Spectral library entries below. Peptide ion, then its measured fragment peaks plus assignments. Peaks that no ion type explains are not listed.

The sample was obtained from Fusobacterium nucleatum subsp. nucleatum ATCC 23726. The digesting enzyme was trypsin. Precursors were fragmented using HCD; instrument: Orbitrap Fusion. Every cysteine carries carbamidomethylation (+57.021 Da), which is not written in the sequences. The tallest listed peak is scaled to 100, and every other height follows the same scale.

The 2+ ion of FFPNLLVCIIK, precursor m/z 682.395
- mz:120.08 | rel_int:100 | assignment:imm F
- mz:129.10 | rel_int:17 | assignment:y1-H2O+
- mz:130.09 | rel_int:17 | assignment:y1-NH3+
- mz:133.04 | rel_int:7 | assignment:imm C(cam)
- mz:147.11 | rel_int:31 | assignment:y1+
- mz:260.20 | rel_int:26 | assignment:y2+
- mz:267.15 | rel_int:42 | assignment:a2+
- mz:325.19 | rel_int:41 | assignment:internal PNL
- mz:341.22 | rel_int:15 | assignment:internal NLL
- mz:373.19 | rel_int:20 | assignment:internal LVC
- mz:373.28 | rel_int:14 | assignment:y3+
- mz:438.27 | rel_int:17 | assignment:internal PNLL
- mz:486.28 | rel_int:10 | assignment:internal LLVC
- mz:533.31 | rel_int:31 | assignment:y4+
- mz:537.34 | rel_int:10 | assignment:internal PNLLV
- mz:632.38 | rel_int:27 | assignment:y5+
- mz:697.37 | rel_int:7 | assignment:internal PNLLVC
- mz:745.46 | rel_int:22 | assignment:y6+
- mz:858.55 | rel_int:19 | assignment:y7+
- mz:972.59 | rel_int:19 | assignment:y8+
- mz:1069.64 | rel_int:17 | assignment:y9+
Confidence in the match: 99%

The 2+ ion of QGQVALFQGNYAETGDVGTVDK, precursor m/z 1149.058
- mz:171.11 | rel_int:18 | assignment:internal VA
- mz:186.09 | rel_int:42 | assignment:b2+
- mz:201.12 | rel_int:24 | assignment:internal TV
- mz:228.13 | rel_int:18 | assignment:internal QV
- mz:262.14 | rel_int:55 | assignment:y2+
- mz:276.13 | rel_int:26 | assignment:internal FQ
- mz:284.20 | rel_int:19 | assignment:internal VAL
- mz:285.16 | rel_int:26 | assignment:internal GQV
- mz:296.14 | rel_int:25 | assignment:b3-H2O+
- mz:297.12 | rel_int:95 | assignment:b3-NH3+
- mz:314.15 | rel_int:92 | assignment:b3+
- mz:356.19 | rel_int:27 | assignment:internal GQVA
- mz:361.21 | rel_int:20 | assignment:y3+
- mz:373.17 | rel_int:18 | assignment:internal TGDV
- mz:395.20 | rel_int:25 | assignment:b4-H2O+
- mz:396.19 | rel_int:100 | assignment:b4-NH3+
- mz:413.22 | rel_int:20 | assignment:b4+
- mz:466.24 | rel_int:24 | assignment:b5-H2O+
- mz:467.23 | rel_int:89 | assignment:b5-NH3+
- mz:484.25 | rel_int:22 | assignment:b5+
- mz:519.28 | rel_int:73 | assignment:y5+
- mz:580.31 | rel_int:24 | assignment:b6-NH3+
- mz:618.35 | rel_int:91 | assignment:y6+
- mz:790.39 | rel_int:59 | assignment:y8+
- mz:891.44 | rel_int:61 | assignment:y9+
- mz:1020.49 | rel_int:27 | assignment:y10+
- mz:1091.52 | rel_int:34 | assignment:y11+
- mz:1254.59 | rel_int:21 | assignment:y12+
- mz:1425.65 | rel_int:28 | assignment:y14+
- mz:1426.66 | rel_int:28 | assignment:y14+ 13C
- mz:1536.69 | rel_int:30 | assignment:y15-NH3+
- mz:1700.78 | rel_int:18 | assignment:y16+
- mz:1701.77 | rel_int:23 | assignment:y16+ 13C
Confidence in the match: 99%

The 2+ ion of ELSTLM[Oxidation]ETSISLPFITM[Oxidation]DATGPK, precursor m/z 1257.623
- mz:215.14 | rel_int:14 | assignment:a2+
- mz:243.13 | rel_int:21 | assignment:b2+
- mz:284.16 | rel_int:16 | assignment:y3-NH3+
- mz:301.19 | rel_int:12 | assignment:y3+
- mz:312.16 | rel_int:10 | assignment:b3-H2O+
- mz:330.17 | rel_int:10 | assignment:b3+
- mz:358.21 | rel_int:19 | assignment:internal LPF
- mz:360.12 | rel_int:10 | assignment:internal M[Oxidation]ET-H2O
- mz:378.13 | rel_int:14 | assignment:internal M[Oxidation]ET
- mz:390.17 | rel_int:10 | assignment:internal LM[Oxidation]E
- mz:402.24 | rel_int:16 | assignment:y4+
- mz:413.20 | rel_int:18 | assignment:b4-H2O+
- mz:449.21 | rel_int:13 | assignment:internal STLM[Oxidation]
- mz:473.27 | rel_int:29 | assignment:y5+
- mz:491.22 | rel_int:10 | assignment:internal TLM[Oxidation]E
- mz:526.29 | rel_int:23 | assignment:b5-H2O+
- mz:588.30 | rel_int:18 | assignment:y6+
- mz:671.34 | rel_int:14 | assignment:y7-CH4SO+
- mz:673.33 | rel_int:15 | assignment:b6-H2O+
- mz:735.34 | rel_int:10 | assignment:y7+
- mz:772.38 | rel_int:26 | assignment:y8-CH4SO+
- mz:836.38 | rel_int:19 | assignment:y8+
- mz:903.41 | rel_int:11 | assignment:b8-H2O+
- mz:1129.59 | rel_int:100 | assignment:y11-CH4SO+
- mz:1193.59 | rel_int:66 | assignment:y11+
- mz:1242.67 | rel_int:19 | assignment:y12-CH4SO+
- mz:1306.67 | rel_int:12 | assignment:y12+
- mz:1329.70 | rel_int:40 | assignment:y13-CH4SO+
- mz:1393.70 | rel_int:26 | assignment:y13+
- mz:1442.79 | rel_int:9 | assignment:y14-CH4SO+
- mz:1529.82 | rel_int:12 | assignment:y15-CH4SO+
Confidence in the match: 99%

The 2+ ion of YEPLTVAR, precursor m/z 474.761
- mz:102.06 | rel_int:5 | assignment:imm E
- mz:136.08 | rel_int:100 | assignment:imm Y
- mz:158.09 | rel_int:20 | assignment:y1-NH3+
- mz:173.13 | rel_int:3 | assignment:internal TV-CO
- mz:175.12 | rel_int:28 | assignment:y1+
- mz:183.15 | rel_int:35 | assignment:internal PL-CO
- mz:201.12 | rel_int:4 | assignment:internal TV
- mz:211.14 | rel_int:14 | assignment:internal PL
- mz:215.14 | rel_int:3 | assignment:internal LT
- mz:229.13 | rel_int:9 | assignment:y2-NH3+
- mz:246.16 | rel_int:6 | assignment:y2+
- mz:265.12 | rel_int:54 | assignment:a2+
- mz:272.16 | rel_int:3 | assignment:internal TVA
- mz:293.11 | rel_int:10 | assignment:b2+
- mz:294.18 | rel_int:7 | assignment:internal PLT-H2O
- mz:312.19 | rel_int:10 | assignment:internal PLT
- mz:319.70 | rel_int:6 | assignment:y6-H2O++
- mz:328.20 | rel_int:3 | assignment:y3-NH3+
- mz:328.71 | rel_int:9 | assignment:y6++
- mz:345.23 | rel_int:8 | assignment:y3+
- mz:429.25 | rel_int:3 | assignment:y4-NH3+
- mz:446.27 | rel_int:65 | assignment:y4+
- mz:541.35 | rel_int:5 | assignment:y5-H2O+
- mz:559.36 | rel_int:39 | assignment:y5+
- mz:638.40 | rel_int:3 | assignment:y6-H2O+
- mz:639.39 | rel_int:5 | assignment:y6-NH3+
- mz:656.41 | rel_int:84 | assignment:y6+
- mz:767.44 | rel_int:3 | assignment:y7-H2O+
Confidence in the match: 99%

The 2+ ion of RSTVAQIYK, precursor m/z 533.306
- mz:129.10 | rel_int:38 | assignment:y1-H2O+
- mz:130.09 | rel_int:28 | assignment:y1-NH3+
- mz:136.08 | rel_int:62 | assignment:imm Y
- mz:147.11 | rel_int:46 | assignment:y1+
- mz:200.10 | rel_int:6 | assignment:internal AQ
- mz:258.15 | rel_int:12 | assignment:b5++
- mz:292.17 | rel_int:7 | assignment:y2-H2O+
- mz:293.15 | rel_int:2 | assignment:y2-NH3+
- mz:310.18 | rel_int:43 | assignment:y2+
- mz:322.18 | rel_int:5 | assignment:b6++
- mz:345.19 | rel_int:3 | assignment:b3+
- mz:416.26 | rel_int:4 | assignment:a4+
- mz:423.26 | rel_int:5 | assignment:y3+
- mz:444.26 | rel_int:23 | assignment:b4+
- mz:487.30 | rel_int:6 | assignment:a5+
- mz:498.27 | rel_int:5 | assignment:b5-NH3+
- mz:515.29 | rel_int:38 | assignment:b5+
- mz:524.80 | rel_int:2 | assignment:p-NH3++
- mz:615.36 | rel_int:22 | assignment:a6+
- mz:626.33 | rel_int:10 | assignment:b6-NH3+
- mz:643.35 | rel_int:100 | assignment:b6+
- mz:728.44 | rel_int:80 | assignment:a7+
- mz:739.41 | rel_int:3 | assignment:b7-NH3+
- mz:756.44 | rel_int:41 | assignment:b7+
- mz:891.51 | rel_int:20 | assignment:a8+
- mz:919.50 | rel_int:10 | assignment:b8+
Confidence in the match: 99%

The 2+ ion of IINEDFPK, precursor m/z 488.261
- mz:102.06 | rel_int:7 | assignment:imm E
- mz:120.08 | rel_int:20 | assignment:imm F
- mz:129.10 | rel_int:52 | assignment:y1-H2O+
- mz:130.09 | rel_int:25 | assignment:y1-NH3+
- mz:147.11 | rel_int:44 | assignment:y1+
- mz:199.18 | rel_int:85 | assignment:a2+
- mz:226.16 | rel_int:21 | assignment:y2-H2O+
- mz:227.18 | rel_int:13 | assignment:b2+
- mz:244.17 | rel_int:100 | assignment:y2+
- mz:359.12 | rel_int:49 | assignment:internal NED
- mz:391.23 | rel_int:28 | assignment:y3+
- mz:472.20 | rel_int:6 | assignment:internal INED
- mz:506.19 | rel_int:7 | assignment:internal NEDF
- mz:506.26 | rel_int:12 | assignment:y4+
- mz:635.30 | rel_int:7 | assignment:y5+
- mz:732.32 | rel_int:10 | assignment:y6-NH3+
- mz:749.35 | rel_int:43 | assignment:y6+
- mz:862.43 | rel_int:16 | assignment:y7+
Confidence in the match: 99%